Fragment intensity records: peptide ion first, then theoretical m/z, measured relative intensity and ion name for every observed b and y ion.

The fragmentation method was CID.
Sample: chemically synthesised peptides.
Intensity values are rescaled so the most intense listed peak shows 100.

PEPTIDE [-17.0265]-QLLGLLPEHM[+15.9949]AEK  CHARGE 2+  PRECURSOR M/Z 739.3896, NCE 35
338.2074	16	b3
395.2289	40	b4
429.1947	4	y7^2+
485.7368	4	y8^2+
494.2279	2	y4
508.3130	39	b5
542.2788	1	y9^2+
570.7896	7	y10^2+
621.3970	8	b6
627.3315	6	y11^2+
631.2868	6	y5
760.3294	2	y6
857.3822	100	y7
970.4662	24	y8
984.5513	2	b9
1131.5867	1	b10
1140.5718	1	y10
1202.6238	1	b11
1331.6664	3	b12

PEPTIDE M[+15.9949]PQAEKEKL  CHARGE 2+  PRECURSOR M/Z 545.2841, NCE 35
245.0954	9	b2
260.1969	7	y2
373.1540	6	b3
389.2395	4	y3
415.6893	3	b7^2+
423.2400	14	y7^2+
444.1911	4	b4
471.7664	7	y8^2+
479.7368	100	b8^2+
517.3344	14	y4
573.2337	9	b5
646.3770	4	y5
701.3287	6	b6
717.4141	16	y6
830.3713	10	b7
845.4727	9	y7

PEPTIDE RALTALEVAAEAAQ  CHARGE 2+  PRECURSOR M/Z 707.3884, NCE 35
218.1135	5	y2
289.1506	4	y3
427.7584	5	b8^2+
442.2773	2	b4
463.2769	9	b9^2+
489.2303	7	y5
498.7955	1	b10^2+
513.3143	3	b5
560.2675	9	y6
563.3168	100	b11^2+
598.8353	47	b12^2+
854.5094	26	b8
925.5466	26	b9
972.4996	1	y10
1125.6262	22	b11
1196.6633	34	b12

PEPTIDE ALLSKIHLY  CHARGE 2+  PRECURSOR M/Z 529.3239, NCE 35
182.0812	8	y1
185.1284	22	b2
295.1652	23	y2
298.2125	9	b3
337.2052	3	y5^2+
380.7213	3	y6^2+
382.2449	19	b7^2+
385.2445	6	b4
432.2242	13	y3
437.2633	100	y7^2+
438.7869	60	b8^2+
493.8053	20	y8^2+
513.3395	4	b5
545.3082	12	y4
626.4236	8	b6
673.4032	14	y5
760.4352	63	y6
763.4825	43	b7
873.5193	51	y7
876.5665	6	b8

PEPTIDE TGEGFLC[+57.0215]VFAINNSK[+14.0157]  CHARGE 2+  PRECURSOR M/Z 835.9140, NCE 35
248.1605	1	y2
288.1190	2	b3
345.1405	3	b4
362.2034	5	y3
476.2463	41	y4
492.2089	6	b5
589.3304	29	y5
590.3132	5	y10^2+
605.2930	12	b6
660.3675	57	y6
663.8474	1	y11^2+
692.3581	3	y12^2+
756.8794	5	y13^2+
765.3236	4	b7
785.3901	2	y14^2+
807.4359	88	y7
864.3920	17	b8
906.5043	41	y8
1011.4604	14	b9
1066.5350	100	y9
1082.4976	11	b10
1179.6190	59	y10
1195.5817	23	b11
1309.6245	2	b12
1326.6875	7	y11
1383.7090	9	y12
1423.6675	2	b13
1510.6995	2	b14

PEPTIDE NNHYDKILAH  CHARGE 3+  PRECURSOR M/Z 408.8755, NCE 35
156.0768	57	y1
227.1139	59	y2
229.0931	11	b2
291.1921	36	y5^2+
322.6248	7	b5^2+
340.1979	100	y3
348.7056	23	y6^2+
366.1520	9	b3
386.6723	11	b6^2+
430.2372	45	y7^2+
443.2143	27	b7^2+
453.2820	64	y4
498.7667	84	y8^2+
499.7563	61	b8^2+
529.2154	9	b4
535.2749	23	b9^2+
555.7881	30	y9^2+
581.3770	7	y5
644.2423	36	b5
696.4039	5	y6
772.3373	16	b6
859.4672	5	y7